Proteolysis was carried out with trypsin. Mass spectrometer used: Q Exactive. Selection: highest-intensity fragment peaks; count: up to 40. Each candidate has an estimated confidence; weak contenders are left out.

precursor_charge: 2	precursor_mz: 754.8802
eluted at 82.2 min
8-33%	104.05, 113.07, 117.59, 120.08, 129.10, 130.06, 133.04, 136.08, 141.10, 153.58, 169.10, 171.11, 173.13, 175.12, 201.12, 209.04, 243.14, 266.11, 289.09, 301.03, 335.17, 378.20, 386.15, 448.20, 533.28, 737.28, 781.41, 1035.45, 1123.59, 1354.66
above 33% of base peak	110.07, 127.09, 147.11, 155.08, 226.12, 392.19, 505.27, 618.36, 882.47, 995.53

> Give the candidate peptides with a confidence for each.
* GPAC[Carbamidomethyl]QLTYLLGGMK (prob. 0.99)

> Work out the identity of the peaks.
104.05: imm. M
127.09: a2
129.10: y1-H2O
133.04: imm. C(cam)
136.08: imm. Y
141.10: internal-PA-CO
147.11: y1
155.08: b2
169.10: internal-PA
171.11: internal-LG
226.12: b3
289.09: internal-C[Carbamidomethyl]Q
335.17: y3
378.20: internal-LTY
386.15: b4
392.19: y4
505.27: y5
618.36: y6
781.41: y7
882.47: y8
1123.59: y10
1354.66: y12